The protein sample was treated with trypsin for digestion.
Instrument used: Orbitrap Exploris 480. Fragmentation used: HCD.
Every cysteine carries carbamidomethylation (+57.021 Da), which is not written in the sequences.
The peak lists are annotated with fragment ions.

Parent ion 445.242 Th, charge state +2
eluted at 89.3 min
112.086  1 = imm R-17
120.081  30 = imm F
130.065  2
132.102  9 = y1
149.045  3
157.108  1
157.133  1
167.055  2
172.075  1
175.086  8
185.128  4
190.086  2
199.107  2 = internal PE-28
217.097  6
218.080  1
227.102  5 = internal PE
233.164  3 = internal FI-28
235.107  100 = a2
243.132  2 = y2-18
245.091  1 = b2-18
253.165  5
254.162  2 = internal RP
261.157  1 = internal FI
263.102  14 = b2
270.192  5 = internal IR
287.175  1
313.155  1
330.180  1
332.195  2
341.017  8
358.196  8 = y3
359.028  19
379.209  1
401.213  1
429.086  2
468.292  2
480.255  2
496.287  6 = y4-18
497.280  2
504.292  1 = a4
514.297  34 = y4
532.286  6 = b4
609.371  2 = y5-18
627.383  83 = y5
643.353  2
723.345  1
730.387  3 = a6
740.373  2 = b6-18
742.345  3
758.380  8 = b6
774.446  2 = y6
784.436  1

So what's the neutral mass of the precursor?
First m/z − 1.00728, then × 2: 888.469 Da.

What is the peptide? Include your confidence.
DFIRPEI
Certainty: 0.99

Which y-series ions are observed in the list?
y1, y3, y4, y5 and y6.

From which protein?
Carbonic anhydrase (cynT, Q1MA39, Rhizobium johnstonii), residues 207 to 213; number of other genes with the same peptide: 9.